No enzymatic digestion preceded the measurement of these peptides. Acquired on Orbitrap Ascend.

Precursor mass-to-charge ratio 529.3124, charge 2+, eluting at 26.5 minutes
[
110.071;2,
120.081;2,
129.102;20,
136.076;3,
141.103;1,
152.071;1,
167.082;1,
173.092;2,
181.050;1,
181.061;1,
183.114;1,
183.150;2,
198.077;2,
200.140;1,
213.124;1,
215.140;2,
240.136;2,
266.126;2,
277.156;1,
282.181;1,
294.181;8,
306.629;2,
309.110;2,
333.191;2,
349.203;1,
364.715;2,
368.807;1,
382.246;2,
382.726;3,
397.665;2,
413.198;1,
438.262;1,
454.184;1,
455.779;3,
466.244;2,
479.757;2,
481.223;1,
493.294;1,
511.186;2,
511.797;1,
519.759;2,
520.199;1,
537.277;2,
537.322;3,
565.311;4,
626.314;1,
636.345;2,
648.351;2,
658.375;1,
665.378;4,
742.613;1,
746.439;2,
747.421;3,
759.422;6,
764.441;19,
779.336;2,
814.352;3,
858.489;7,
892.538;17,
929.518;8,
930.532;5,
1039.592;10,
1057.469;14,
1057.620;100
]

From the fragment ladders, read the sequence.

The precursor ion (m/z 529.3124, charge 2+) has a neutral mass of 1056.610 Da.

y ladder from the C-terminus, baseline water + proton = 19.018:
y2 294.181: +275.163 = possibly F + K
y(n) 658.375: +364.194 = unidentified residues
y(n) 759.422: +101.047 = T
y(n) 858.489: +99.067 = V
y(n) 929.518: +71.029 = A
Intact peptide (MH+) less the final y ion: 128.10 = K

b ions: N-terminus first, starting mass one proton (1.007):
b2 200.140: +199.133 = possibly A + K
b(n) 537.322: +337.182 = unidentified residues
b(n) 665.378: +128.056 = Q
b(n) 764.441: +99.063 = V
b(n) 892.538: +128.097 = K
What is left from the last b ion to MH+ less water: 147.07 = F

Joining the ladders at b 537.322 and y 658.375: 137.07 = H

Matched to KAVTHQVKF, 1056.608 Da calc.

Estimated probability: 99%
Ions assigned:
- 110.071: immonium H
- 120.081: immonium F
- 183.114: b2-NH3
- 200.140: b2
- 277.156: y2-NH3
- 282.181: b3-NH3
- 294.181: y2
- 333.191: b6++
- 382.246: b4-H2O
- 382.726: b7++
- 438.262: b8-NH3++
- 466.244: int. VTHQ
- 537.322: b5
- 648.351: b6-NH3
- 658.375: y5
- 665.378: b6
- 746.439: b7-H2O
- 747.421: b7-NH3
- 759.422: y6
- 764.441: b7
- 858.489: y7
- 892.538: b8
- 929.518: y8
- 1057.620: precursor